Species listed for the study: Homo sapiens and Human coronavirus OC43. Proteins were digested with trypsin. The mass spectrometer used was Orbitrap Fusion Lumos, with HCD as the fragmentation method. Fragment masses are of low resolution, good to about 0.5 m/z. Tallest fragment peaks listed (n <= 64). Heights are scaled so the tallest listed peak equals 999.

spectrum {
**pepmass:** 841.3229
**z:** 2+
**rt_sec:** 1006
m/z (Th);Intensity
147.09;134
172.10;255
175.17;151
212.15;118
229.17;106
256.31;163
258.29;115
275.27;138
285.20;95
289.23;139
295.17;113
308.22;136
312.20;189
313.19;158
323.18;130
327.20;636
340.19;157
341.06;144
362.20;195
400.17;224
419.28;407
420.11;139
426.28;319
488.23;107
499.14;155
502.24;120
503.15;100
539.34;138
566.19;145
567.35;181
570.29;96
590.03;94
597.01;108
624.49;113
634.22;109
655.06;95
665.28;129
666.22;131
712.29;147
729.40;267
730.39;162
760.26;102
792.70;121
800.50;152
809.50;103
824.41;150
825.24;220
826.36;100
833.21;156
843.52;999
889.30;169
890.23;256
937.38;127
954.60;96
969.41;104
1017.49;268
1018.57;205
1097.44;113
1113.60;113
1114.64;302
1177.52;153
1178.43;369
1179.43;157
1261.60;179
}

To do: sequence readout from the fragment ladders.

At charge 2+, a precursor m/z of 841.3229 gives a neutral mass of 1680.631 Da.

y ladder from the C-terminus, baseline water + proton = 19.018:
y1 147.09: +128.07 = K/Q
y2 275.27: +128.18 = K/Q
y3 362.20: +86.93 = S
y4 419.28: +57.08 = G
y5 566.19: +146.91 = maybe F, or M(+15.99)
y6 729.40: +163.21 = Y
y7 889.30: +159.90 = C(+57.02)
y8 1017.49: +128.19 = K/Q
y9 1177.52: +160.03 = C(+57.02)
Intact peptide (MH+) less the final y ion: 504.12 = a stretch that the mass alone does not identify

The b-ion series, read from the N-terminus, with a start of 1.007 (one proton):
b2 172.10: +171.09 = a gap that could be G + N
b3 229.17: +57.07 = G
b? 665.28: +436.11 = a stretch that the mass alone does not identify

Joining the ladders at b 229.17 and y 1177.52: 275.96 = a gap that could be E + F, or E + M(+15.99), or L/I + Y

What the steps support is <171.09>G<275.96>C(cam)(K/Q)C(cam)Y<146.91>GS(K/Q)(K/Q); they leave the rest open.

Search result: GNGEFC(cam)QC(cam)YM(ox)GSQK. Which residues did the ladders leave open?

GN accounts for the 171.09 gap (calc. 171.064).
EF accounts for the 275.96 gap (calc. 276.111).
M(ox) accounts for the 146.91 gap (calc. 147.035).
The whole peptide comes to 1680.633 Da, against 1680.631 measured.

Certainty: very high, 99%
Explained peaks: y1+ 147.09, y2+ 275.27, y3+ 362.20, y4+ 419.28, y5+ 566.19, y6+ 729.40, y7+ 889.30, y8+ 1017.49, y9+ 1177.52, b2+ 172.10, b3+ 229.17, b6+ 665.28, y6-NH3+ 712.29, b3-NH3+ 212.15, b4-H2O+ 340.19, b5-NH3+ 488.23, y4+ 13C 420.11, y6+ 13C 730.39, y8+ 13C 1018.57